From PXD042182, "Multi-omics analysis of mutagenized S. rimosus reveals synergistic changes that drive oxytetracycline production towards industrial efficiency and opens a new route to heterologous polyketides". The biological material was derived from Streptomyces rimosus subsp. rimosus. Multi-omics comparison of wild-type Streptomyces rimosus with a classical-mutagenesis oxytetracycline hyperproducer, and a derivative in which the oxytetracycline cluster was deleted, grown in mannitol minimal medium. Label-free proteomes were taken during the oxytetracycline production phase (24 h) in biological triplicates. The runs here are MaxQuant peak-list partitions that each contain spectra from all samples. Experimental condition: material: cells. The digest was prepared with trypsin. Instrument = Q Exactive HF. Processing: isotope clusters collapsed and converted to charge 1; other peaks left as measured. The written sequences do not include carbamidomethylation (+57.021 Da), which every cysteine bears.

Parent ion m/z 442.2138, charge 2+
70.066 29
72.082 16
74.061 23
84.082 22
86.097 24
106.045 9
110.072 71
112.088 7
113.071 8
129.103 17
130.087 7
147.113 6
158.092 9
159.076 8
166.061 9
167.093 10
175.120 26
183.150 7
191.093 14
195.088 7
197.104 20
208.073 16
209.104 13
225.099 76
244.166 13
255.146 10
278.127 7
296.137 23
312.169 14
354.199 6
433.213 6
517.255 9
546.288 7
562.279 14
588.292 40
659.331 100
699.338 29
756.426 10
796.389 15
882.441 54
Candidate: SHAAGMGPR (firm, 99%)
Monoisotopic mass: 882.4130 Da; Error: +0.0 ppm; Bond coverage: 5 of 8; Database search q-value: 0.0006; Organism: Streptomyces rimosus; Precursor neutral mass: 882.413 Da
Peak identities: {"70.066": "P immonium", "110.072": "H immonium", "112.088": "R-NH3 immonium", "158.092": "y1-NH3", "175.120": "y1", "197.104": "a2", "209.104": "int. HA", "225.099": "b2", "255.146": "y2-NH3", "278.127": "b3-H2O", "296.137": "b3", "312.169": "y3-NH3", "433.213": "parent-H2O^2", "517.255": "y5", "588.292": "y6", "659.331": "y7", "796.389": "y8"}